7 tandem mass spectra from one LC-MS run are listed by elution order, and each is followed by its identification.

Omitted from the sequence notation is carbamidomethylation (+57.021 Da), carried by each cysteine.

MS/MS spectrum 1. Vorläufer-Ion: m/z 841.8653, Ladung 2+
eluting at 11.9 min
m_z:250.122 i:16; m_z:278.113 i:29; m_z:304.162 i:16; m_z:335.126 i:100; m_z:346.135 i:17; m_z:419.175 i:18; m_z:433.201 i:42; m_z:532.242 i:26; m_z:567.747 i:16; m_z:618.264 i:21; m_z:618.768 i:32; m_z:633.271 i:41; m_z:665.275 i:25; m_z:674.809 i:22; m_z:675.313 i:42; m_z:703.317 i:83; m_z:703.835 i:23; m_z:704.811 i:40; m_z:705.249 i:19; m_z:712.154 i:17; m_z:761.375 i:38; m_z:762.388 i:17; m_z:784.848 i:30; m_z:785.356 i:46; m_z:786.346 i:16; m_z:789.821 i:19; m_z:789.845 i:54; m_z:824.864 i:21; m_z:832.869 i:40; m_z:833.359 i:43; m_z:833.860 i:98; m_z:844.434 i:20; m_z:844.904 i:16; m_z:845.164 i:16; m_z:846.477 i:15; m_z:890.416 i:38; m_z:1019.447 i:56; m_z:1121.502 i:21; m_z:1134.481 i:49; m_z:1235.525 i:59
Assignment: NYGLTDEEKAEEER (firm)
Identified fragments:
m_z:250.122 i:16 annotation:a2; m_z:278.113 i:29 annotation:b2; m_z:304.162 i:16 annotation:y2; m_z:335.126 i:100 annotation:b3; m_z:346.135 i:17 annotation:?; m_z:419.175 i:18 annotation:?; m_z:433.201 i:42 annotation:y3; m_z:532.242 i:26 annotation:b5-NH3; m_z:567.747 i:16 annotation:y9++; m_z:618.264 i:21 annotation:y10++; m_z:618.768 i:32 annotation:?; m_z:633.271 i:41 annotation:y5; m_z:665.275 i:25 annotation:?; m_z:674.809 i:22 annotation:y11++; m_z:675.313 i:42 annotation:?; m_z:703.317 i:83 annotation:y12++; m_z:703.835 i:23 annotation:?; m_z:704.811 i:40 annotation:?; m_z:705.249 i:19 annotation:?; m_z:712.154 i:17 annotation:?; m_z:761.375 i:38 annotation:y6; m_z:762.388 i:17 annotation:?; m_z:784.848 i:30 annotation:y13++; m_z:785.356 i:46 annotation:y13++ isotope; m_z:786.346 i:16 annotation:?; m_z:789.821 i:19 annotation:?; m_z:789.845 i:54 annotation:?; m_z:824.864 i:21 annotation:?; m_z:832.869 i:40 annotation:p-H2O++; m_z:833.359 i:43 annotation:p-NH3++; m_z:833.860 i:98 annotation:?; m_z:844.434 i:20 annotation:?; m_z:844.904 i:16 annotation:?; m_z:845.164 i:16 annotation:?; m_z:846.477 i:15 annotation:?; m_z:890.416 i:38 annotation:y7; m_z:1019.447 i:56 annotation:y8; m_z:1121.502 i:21 annotation:b10; m_z:1134.481 i:49 annotation:y9; m_z:1235.525 i:59 annotation:y10

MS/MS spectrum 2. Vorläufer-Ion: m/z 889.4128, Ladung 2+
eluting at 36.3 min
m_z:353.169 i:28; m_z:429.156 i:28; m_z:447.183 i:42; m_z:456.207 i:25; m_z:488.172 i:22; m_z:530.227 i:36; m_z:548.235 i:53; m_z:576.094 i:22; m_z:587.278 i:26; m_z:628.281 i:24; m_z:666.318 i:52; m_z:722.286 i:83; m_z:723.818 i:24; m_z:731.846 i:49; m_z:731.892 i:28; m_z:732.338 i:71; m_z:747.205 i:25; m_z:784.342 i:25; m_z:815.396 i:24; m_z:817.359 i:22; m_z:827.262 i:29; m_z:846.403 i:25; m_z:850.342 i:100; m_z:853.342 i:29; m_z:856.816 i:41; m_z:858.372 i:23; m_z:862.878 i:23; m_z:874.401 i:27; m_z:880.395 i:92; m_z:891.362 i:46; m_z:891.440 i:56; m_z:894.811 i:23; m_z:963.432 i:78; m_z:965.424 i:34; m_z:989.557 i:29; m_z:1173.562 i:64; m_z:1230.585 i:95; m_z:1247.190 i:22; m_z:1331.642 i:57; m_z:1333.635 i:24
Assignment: ESVMTGPLLQSCCAPK (good)
Identified fragments:
m_z:353.169 i:28 annotation:?; m_z:429.156 i:28 annotation:?; m_z:447.183 i:42 annotation:b4; m_z:456.207 i:25 annotation:?; m_z:488.172 i:22 annotation:?; m_z:530.227 i:36 annotation:b5-H2O; m_z:548.235 i:53 annotation:b5; m_z:576.094 i:22 annotation:?; m_z:587.278 i:26 annotation:y10++; m_z:628.281 i:24 annotation:?; m_z:666.318 i:52 annotation:y12++; m_z:722.286 i:83 annotation:y6; m_z:723.818 i:24 annotation:?; m_z:731.846 i:49 annotation:y13++; m_z:731.892 i:28 annotation:?; m_z:732.338 i:71 annotation:?; m_z:747.205 i:25 annotation:?; m_z:784.342 i:25 annotation:?; m_z:815.396 i:24 annotation:b8; m_z:817.359 i:22 annotation:?; m_z:827.262 i:29 annotation:?; m_z:846.403 i:25 annotation:?; m_z:850.342 i:100 annotation:y7; m_z:853.342 i:29 annotation:?; m_z:856.816 i:41 annotation:?; m_z:858.372 i:23 annotation:?; m_z:862.878 i:23 annotation:?; m_z:874.401 i:27 annotation:?; m_z:880.395 i:92 annotation:p-H2O++; m_z:891.362 i:46 annotation:?; m_z:891.440 i:56 annotation:?; m_z:894.811 i:23 annotation:?; m_z:963.432 i:78 annotation:y8; m_z:965.424 i:34 annotation:?; m_z:989.557 i:29 annotation:?; m_z:1173.562 i:64 annotation:y10; m_z:1230.585 i:95 annotation:y11; m_z:1247.190 i:22 annotation:?; m_z:1331.642 i:57 annotation:y12; m_z:1333.635 i:24 annotation:?

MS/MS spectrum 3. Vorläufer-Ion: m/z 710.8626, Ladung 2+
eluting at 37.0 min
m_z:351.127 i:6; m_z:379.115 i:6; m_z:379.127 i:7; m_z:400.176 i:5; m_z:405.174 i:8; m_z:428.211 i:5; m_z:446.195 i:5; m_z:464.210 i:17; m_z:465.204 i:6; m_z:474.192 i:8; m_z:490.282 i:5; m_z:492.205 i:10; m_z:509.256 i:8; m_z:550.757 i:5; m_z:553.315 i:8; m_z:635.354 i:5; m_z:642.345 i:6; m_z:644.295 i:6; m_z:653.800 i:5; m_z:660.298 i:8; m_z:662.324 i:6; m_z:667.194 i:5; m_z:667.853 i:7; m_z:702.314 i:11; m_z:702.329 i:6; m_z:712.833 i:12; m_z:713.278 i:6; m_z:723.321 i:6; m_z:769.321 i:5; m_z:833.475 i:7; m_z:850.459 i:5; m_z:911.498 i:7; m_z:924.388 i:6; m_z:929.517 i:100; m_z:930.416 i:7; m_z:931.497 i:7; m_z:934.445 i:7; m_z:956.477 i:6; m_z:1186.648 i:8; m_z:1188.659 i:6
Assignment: SM(ox)SGLPTLQETLK (good)
Identified fragments:
m_z:351.127 i:6 annotation:a4; m_z:379.115 i:6 annotation:?; m_z:379.127 i:7 annotation:b4; m_z:400.176 i:5 annotation:?; m_z:405.174 i:8 annotation:internal M(ox)SGL; m_z:428.211 i:5 annotation:b5-CH4SO; m_z:446.195 i:5 annotation:?; m_z:464.210 i:17 annotation:a5; m_z:465.204 i:6 annotation:?; m_z:474.192 i:8 annotation:b5-H2O; m_z:490.282 i:5 annotation:y4; m_z:492.205 i:10 annotation:b5; m_z:509.256 i:8 annotation:?; m_z:550.757 i:5 annotation:?; m_z:553.315 i:8 annotation:?; m_z:635.354 i:5 annotation:?; m_z:642.345 i:6 annotation:?; m_z:644.295 i:6 annotation:?; m_z:653.800 i:5 annotation:?; m_z:660.298 i:8 annotation:?; m_z:662.324 i:6 annotation:?; m_z:667.194 i:5 annotation:?; m_z:667.853 i:7 annotation:?; m_z:702.314 i:11 annotation:?; m_z:702.329 i:6 annotation:?; m_z:712.833 i:12 annotation:?; m_z:713.278 i:6 annotation:?; m_z:723.321 i:6 annotation:?; m_z:769.321 i:5 annotation:?; m_z:833.475 i:7 annotation:?; m_z:850.459 i:5 annotation:?; m_z:911.498 i:7 annotation:y8-H2O; m_z:924.388 i:6 annotation:?; m_z:929.517 i:100 annotation:y8; m_z:930.416 i:7 annotation:?; m_z:931.497 i:7 annotation:?; m_z:934.445 i:7 annotation:?; m_z:956.477 i:6 annotation:?; m_z:1186.648 i:8 annotation:y11; m_z:1188.659 i:6 annotation:?

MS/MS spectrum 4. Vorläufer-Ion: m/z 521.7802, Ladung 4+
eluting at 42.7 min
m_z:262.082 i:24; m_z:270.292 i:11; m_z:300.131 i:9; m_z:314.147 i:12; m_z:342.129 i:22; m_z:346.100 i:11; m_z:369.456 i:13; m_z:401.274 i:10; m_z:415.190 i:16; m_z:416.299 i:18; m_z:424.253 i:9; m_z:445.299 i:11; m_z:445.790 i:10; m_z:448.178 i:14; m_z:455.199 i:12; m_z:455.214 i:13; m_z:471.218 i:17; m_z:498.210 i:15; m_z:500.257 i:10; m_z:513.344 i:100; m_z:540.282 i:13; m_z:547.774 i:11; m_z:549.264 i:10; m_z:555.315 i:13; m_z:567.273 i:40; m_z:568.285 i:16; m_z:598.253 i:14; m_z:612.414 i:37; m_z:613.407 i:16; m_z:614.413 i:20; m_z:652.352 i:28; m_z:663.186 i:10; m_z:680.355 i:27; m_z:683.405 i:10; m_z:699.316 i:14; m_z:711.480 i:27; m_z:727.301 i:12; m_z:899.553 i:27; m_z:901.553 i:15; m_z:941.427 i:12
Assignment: TCPKPDELPFSTVVPLKR (good)
Identified fragments:
m_z:262.082 i:24 annotation:b2; m_z:270.292 i:11 annotation:?; m_z:300.131 i:9 annotation:?; m_z:314.147 i:12 annotation:?; m_z:342.129 i:22 annotation:?; m_z:346.100 i:11 annotation:?; m_z:369.456 i:13 annotation:?; m_z:401.274 i:10 annotation:?; m_z:415.190 i:16 annotation:?; m_z:416.299 i:18 annotation:?; m_z:424.253 i:9 annotation:?; m_z:445.299 i:11 annotation:?; m_z:445.790 i:10 annotation:?; m_z:448.178 i:14 annotation:?; m_z:455.199 i:12 annotation:?; m_z:455.214 i:13 annotation:?; m_z:471.218 i:17 annotation:b8++; m_z:498.210 i:15 annotation:?; m_z:500.257 i:10 annotation:?; m_z:513.344 i:100 annotation:y4; m_z:540.282 i:13 annotation:?; m_z:547.774 i:11 annotation:?; m_z:549.264 i:10 annotation:?; m_z:555.315 i:13 annotation:?; m_z:567.273 i:40 annotation:internal PKPDE; m_z:568.285 i:16 annotation:?; m_z:598.253 i:14 annotation:?; m_z:612.414 i:37 annotation:y5; m_z:613.407 i:16 annotation:?; m_z:614.413 i:20 annotation:?; m_z:652.352 i:28 annotation:?; m_z:663.186 i:10 annotation:?; m_z:680.355 i:27 annotation:internal PKPDEL; m_z:683.405 i:10 annotation:?; m_z:699.316 i:14 annotation:?; m_z:711.480 i:27 annotation:y6; m_z:727.301 i:12 annotation:?; m_z:899.553 i:27 annotation:y8; m_z:901.553 i:15 annotation:?; m_z:941.427 i:12 annotation:b8

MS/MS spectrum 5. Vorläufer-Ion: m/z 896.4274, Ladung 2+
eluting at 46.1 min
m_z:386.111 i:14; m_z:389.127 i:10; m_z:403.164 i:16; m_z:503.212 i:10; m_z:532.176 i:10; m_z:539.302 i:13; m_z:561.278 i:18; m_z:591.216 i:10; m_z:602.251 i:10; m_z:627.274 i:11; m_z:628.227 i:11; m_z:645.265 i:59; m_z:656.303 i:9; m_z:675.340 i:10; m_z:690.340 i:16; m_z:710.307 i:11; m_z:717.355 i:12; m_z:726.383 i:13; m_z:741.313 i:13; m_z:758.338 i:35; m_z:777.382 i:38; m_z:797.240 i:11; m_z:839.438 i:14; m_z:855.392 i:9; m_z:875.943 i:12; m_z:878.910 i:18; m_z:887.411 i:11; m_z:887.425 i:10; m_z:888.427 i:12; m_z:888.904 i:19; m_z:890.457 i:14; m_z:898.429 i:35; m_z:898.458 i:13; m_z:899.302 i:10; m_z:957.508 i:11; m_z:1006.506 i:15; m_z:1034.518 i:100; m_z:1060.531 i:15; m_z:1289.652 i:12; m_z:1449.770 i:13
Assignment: NQCELLPLTYHFEK (good)
Identified fragments:
m_z:386.111 i:14 annotation:b3-NH3; m_z:389.127 i:10 annotation:?; m_z:403.164 i:16 annotation:?; m_z:503.212 i:10 annotation:?; m_z:532.176 i:10 annotation:b4; m_z:539.302 i:13 annotation:?; m_z:561.278 i:18 annotation:?; m_z:591.216 i:10 annotation:?; m_z:602.251 i:10 annotation:?; m_z:627.274 i:11 annotation:?; m_z:628.227 i:11 annotation:b5-NH3; m_z:645.265 i:59 annotation:?; m_z:656.303 i:9 annotation:?; m_z:675.340 i:10 annotation:?; m_z:690.340 i:16 annotation:?; m_z:710.307 i:11 annotation:?; m_z:717.355 i:12 annotation:?; m_z:726.383 i:13 annotation:?; m_z:741.313 i:13 annotation:b6-NH3; m_z:758.338 i:35 annotation:b6; m_z:777.382 i:38 annotation:?; m_z:797.240 i:11 annotation:?; m_z:839.438 i:14 annotation:?; m_z:855.392 i:9 annotation:b7; m_z:875.943 i:12 annotation:?; m_z:878.910 i:18 annotation:?; m_z:887.411 i:11 annotation:?; m_z:887.425 i:10 annotation:p-H2O++; m_z:888.427 i:12 annotation:?; m_z:888.904 i:19 annotation:?; m_z:890.457 i:14 annotation:?; m_z:898.429 i:35 annotation:?; m_z:898.458 i:13 annotation:?; m_z:899.302 i:10 annotation:?; m_z:957.508 i:11 annotation:?; m_z:1006.506 i:15 annotation:?; m_z:1034.518 i:100 annotation:y8; m_z:1060.531 i:15 annotation:?; m_z:1289.652 i:12 annotation:?; m_z:1449.770 i:13 annotation:?

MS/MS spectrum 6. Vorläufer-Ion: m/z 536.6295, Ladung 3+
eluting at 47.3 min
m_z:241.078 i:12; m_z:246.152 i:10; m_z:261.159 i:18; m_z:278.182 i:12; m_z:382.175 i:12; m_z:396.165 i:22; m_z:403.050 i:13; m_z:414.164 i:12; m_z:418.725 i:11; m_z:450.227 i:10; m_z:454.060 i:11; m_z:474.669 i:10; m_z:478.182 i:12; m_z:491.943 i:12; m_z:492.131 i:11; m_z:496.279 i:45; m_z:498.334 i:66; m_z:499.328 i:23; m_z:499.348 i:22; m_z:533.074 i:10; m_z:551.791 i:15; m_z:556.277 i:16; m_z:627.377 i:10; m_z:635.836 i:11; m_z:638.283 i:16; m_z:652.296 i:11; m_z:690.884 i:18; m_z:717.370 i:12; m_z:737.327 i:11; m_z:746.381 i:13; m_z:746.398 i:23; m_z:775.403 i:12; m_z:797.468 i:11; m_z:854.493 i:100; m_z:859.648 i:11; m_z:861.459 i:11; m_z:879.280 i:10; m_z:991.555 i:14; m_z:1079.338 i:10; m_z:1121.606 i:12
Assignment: VQIFEHGGLEPLIR (good)
Identified fragments:
m_z:241.078 i:12 annotation:?; m_z:246.152 i:10 annotation:?; m_z:261.159 i:18 annotation:?; m_z:278.182 i:12 annotation:?; m_z:382.175 i:12 annotation:?; m_z:396.165 i:22 annotation:?; m_z:403.050 i:13 annotation:?; m_z:414.164 i:12 annotation:?; m_z:418.725 i:11 annotation:?; m_z:450.227 i:10 annotation:?; m_z:454.060 i:11 annotation:?; m_z:474.669 i:10 annotation:?; m_z:478.182 i:12 annotation:?; m_z:491.943 i:12 annotation:?; m_z:492.131 i:11 annotation:?; m_z:496.279 i:45 annotation:y9++; m_z:498.334 i:66 annotation:y4; m_z:499.328 i:23 annotation:?; m_z:499.348 i:22 annotation:?; m_z:533.074 i:10 annotation:?; m_z:551.791 i:15 annotation:y10-H2O++; m_z:556.277 i:16 annotation:?; m_z:627.377 i:10 annotation:y5; m_z:635.836 i:11 annotation:?; m_z:638.283 i:16 annotation:?; m_z:652.296 i:11 annotation:?; m_z:690.884 i:18 annotation:y12++; m_z:717.370 i:12 annotation:?; m_z:737.327 i:11 annotation:?; m_z:746.381 i:13 annotation:?; m_z:746.398 i:23 annotation:y13-NH3++; m_z:775.403 i:12 annotation:?; m_z:797.468 i:11 annotation:y7; m_z:854.493 i:100 annotation:y8; m_z:859.648 i:11 annotation:?; m_z:861.459 i:11 annotation:?; m_z:879.280 i:10 annotation:?; m_z:991.555 i:14 annotation:y9; m_z:1079.338 i:10 annotation:?; m_z:1121.606 i:12 annotation:?

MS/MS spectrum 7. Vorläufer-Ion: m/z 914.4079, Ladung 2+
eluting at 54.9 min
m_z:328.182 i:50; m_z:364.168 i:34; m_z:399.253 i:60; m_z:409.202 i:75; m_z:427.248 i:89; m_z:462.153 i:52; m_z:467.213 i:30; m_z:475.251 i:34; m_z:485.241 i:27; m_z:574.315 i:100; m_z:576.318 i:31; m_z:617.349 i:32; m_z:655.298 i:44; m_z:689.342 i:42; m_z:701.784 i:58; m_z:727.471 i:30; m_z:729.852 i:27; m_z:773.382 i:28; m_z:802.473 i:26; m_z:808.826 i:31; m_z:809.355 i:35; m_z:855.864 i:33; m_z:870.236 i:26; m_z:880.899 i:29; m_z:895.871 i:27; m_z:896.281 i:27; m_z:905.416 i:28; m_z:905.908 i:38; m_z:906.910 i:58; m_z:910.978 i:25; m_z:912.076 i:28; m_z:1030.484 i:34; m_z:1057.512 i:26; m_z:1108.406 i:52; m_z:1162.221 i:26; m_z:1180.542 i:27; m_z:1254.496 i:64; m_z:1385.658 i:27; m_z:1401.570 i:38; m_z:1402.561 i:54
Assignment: VIDVFDTNDDGEVDFK (good)
Identified fragments:
m_z:328.182 i:50 annotation:b3; m_z:364.168 i:34 annotation:?; m_z:399.253 i:60 annotation:a4; m_z:409.202 i:75 annotation:y3; m_z:427.248 i:89 annotation:b4; m_z:462.153 i:52 annotation:?; m_z:467.213 i:30 annotation:?; m_z:475.251 i:34 annotation:internal IDVF; m_z:485.241 i:27 annotation:?; m_z:574.315 i:100 annotation:b5; m_z:576.318 i:31 annotation:?; m_z:617.349 i:32 annotation:?; m_z:655.298 i:44 annotation:?; m_z:689.342 i:42 annotation:b6; m_z:701.784 i:58 annotation:?; m_z:727.471 i:30 annotation:?; m_z:729.852 i:27 annotation:?; m_z:773.382 i:28 annotation:?; m_z:802.473 i:26 annotation:?; m_z:808.826 i:31 annotation:?; m_z:809.355 i:35 annotation:y7; m_z:855.864 i:33 annotation:y15-H2O++; m_z:870.236 i:26 annotation:?; m_z:880.899 i:29 annotation:?; m_z:895.871 i:27 annotation:?; m_z:896.281 i:27 annotation:?; m_z:905.416 i:28 annotation:?; m_z:905.908 i:38 annotation:?; m_z:906.910 i:58 annotation:?; m_z:910.978 i:25 annotation:?; m_z:912.076 i:28 annotation:?; m_z:1030.484 i:34 annotation:?; m_z:1057.512 i:26 annotation:?; m_z:1108.406 i:52 annotation:?; m_z:1162.221 i:26 annotation:?; m_z:1180.542 i:27 annotation:?; m_z:1254.496 i:64 annotation:y11; m_z:1385.658 i:27 annotation:?; m_z:1401.570 i:38 annotation:y12; m_z:1402.561 i:54 annotation:y12 isotope

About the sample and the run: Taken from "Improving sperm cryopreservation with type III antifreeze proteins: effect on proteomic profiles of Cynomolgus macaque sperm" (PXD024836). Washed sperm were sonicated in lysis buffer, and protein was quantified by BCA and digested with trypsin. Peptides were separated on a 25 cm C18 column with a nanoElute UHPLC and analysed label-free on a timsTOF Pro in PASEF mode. Conditions of this sample: organism: Macaca fascicularis; material: sperm. The digest was prepared with trypsin. The instrument was timsTOF Pro.